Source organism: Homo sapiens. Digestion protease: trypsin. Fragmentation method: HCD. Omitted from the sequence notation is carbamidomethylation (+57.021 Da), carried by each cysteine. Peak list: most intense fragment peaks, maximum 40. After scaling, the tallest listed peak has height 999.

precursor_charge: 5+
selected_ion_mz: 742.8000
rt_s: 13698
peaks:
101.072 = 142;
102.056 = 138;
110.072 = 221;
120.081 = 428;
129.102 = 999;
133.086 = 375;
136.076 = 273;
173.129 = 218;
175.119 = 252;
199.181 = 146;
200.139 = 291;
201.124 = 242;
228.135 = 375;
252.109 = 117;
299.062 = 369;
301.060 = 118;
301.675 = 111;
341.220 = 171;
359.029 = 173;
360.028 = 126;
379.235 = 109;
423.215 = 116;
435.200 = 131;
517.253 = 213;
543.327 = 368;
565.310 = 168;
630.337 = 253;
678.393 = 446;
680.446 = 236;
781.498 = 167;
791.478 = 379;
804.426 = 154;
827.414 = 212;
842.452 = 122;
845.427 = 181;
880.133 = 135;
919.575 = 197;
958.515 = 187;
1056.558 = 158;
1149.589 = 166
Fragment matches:
ion	m/z
y1	175.12
y4	565.31
y5	678.39
y6	791.48
y7	919.58
y17++	1056.56
y19++	1149.59
y20+++	804.43
y22+++	880.13
b3	252.11
b6	517.25
b7	630.34
b9	845.43
b9++	423.22
b10	958.52
b9-H2O	827.41
int SL-CO	173.13
int IN-CO	200.14
int SL	201.12
int IN	228.14
int LIN	341.22
int PPAI	379.24
Imm-Q	101.07
Imm-E	102.06
Imm-H	110.07
Imm-Y	136.08
Call: GGHPPAIQSLINLLADNRYLTAEETDKIINYLR via the M+1 peak
Estimated probability: 80%
Could also be: GGHPPAIQSLIN(+0.98)LLADNRYLTAEETDKIINYLR, probability 5%
From protein: Nuclear receptor coactivator 5 (NCOA5, Q9HCD5)
Protein positions: 336-368
Species: Homo sapiens